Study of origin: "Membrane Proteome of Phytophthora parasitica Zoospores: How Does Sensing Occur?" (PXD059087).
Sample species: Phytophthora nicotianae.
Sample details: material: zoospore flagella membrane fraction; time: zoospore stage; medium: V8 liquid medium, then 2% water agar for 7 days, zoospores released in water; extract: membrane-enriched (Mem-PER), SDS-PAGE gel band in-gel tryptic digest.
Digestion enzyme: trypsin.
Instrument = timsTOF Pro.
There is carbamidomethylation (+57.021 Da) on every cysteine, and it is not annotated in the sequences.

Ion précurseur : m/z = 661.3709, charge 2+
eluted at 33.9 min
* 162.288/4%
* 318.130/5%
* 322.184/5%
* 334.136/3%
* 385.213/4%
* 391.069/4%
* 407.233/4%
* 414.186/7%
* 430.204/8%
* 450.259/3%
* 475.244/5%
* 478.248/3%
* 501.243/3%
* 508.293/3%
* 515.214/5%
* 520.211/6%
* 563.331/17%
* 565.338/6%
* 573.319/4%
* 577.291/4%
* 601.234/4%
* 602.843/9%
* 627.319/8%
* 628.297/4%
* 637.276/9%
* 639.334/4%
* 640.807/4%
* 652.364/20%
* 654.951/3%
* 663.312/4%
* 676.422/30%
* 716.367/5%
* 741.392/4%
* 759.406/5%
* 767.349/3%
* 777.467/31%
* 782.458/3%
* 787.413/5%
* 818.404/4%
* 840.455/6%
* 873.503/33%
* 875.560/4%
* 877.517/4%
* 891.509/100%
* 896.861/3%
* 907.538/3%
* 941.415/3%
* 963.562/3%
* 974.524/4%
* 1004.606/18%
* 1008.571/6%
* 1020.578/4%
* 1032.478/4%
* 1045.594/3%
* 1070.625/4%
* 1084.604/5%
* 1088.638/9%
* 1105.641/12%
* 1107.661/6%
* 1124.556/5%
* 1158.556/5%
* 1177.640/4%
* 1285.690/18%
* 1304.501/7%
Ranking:
* TDTINTLLQFR | very likely
Molecular formula: C58H96N16O19
Precursor error: +17.8 ppm
Matched intensity: 52%
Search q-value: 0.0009
Measured neutral mass: 1320.727 Da
Stretches of unproven order: T1-D2, L8-Q9, F10-R11
Matched peaks: 318.130 [b3], 322.184 [y2], 563.331 [y4], 628.297 [b6-H2O], 652.364 [precursor-H2O++], 676.422 [y5], 741.392 [b7-H2O], 777.467 [y6], 873.503 [y7-H2O], 891.509 [y7], 1004.606 [y8], 1105.641 [y9]